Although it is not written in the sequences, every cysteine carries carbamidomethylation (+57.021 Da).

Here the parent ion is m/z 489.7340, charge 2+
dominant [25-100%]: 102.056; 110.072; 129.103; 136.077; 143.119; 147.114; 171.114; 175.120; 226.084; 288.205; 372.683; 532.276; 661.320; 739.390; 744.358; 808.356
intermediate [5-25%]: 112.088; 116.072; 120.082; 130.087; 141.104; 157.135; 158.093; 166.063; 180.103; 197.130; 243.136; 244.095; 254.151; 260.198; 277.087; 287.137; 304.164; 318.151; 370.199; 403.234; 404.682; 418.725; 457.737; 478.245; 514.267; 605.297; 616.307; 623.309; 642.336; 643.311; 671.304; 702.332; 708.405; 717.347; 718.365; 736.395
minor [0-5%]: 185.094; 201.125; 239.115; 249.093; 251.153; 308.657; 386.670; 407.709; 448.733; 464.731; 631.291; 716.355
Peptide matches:
1) GLM(ox)EEVER (confident)
Molecular formula: C39H67N11O16S
Monoisotopic mass: 977.4488 Da
Matched intensity: 49%
Cleavages seen: 6 of 7
Protein's organism: Bombyx mori
Measured neutral mass: 977.453 Da
Order not shown by the fragments: G1-L2
Fragment assignments:
102.056	immonium E
112.088	immonium R-NH3
143.119	a2
158.093	y1-NH3
171.114	b2
175.120	y1
254.151	b3-CH4SO
287.137	y2-NH3
304.164	y2
318.151	b3
372.683	y6-CH4SO++
403.234	y3
404.682	y6++
457.737	precursor-CH4SO++
514.267	y4-H2O
532.276	y4
643.311	y5-H2O
661.320	y5
744.358	y6-CH4SO
808.356	y6

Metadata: Sampled organism(s): Bombyx mori. Sample details: material: whole animal; time: egg, freshly laid (white); stage: egg. Proteins were proteolysed with trypsin. Run on Orbitrap Exploris 480, fragmented with HCD.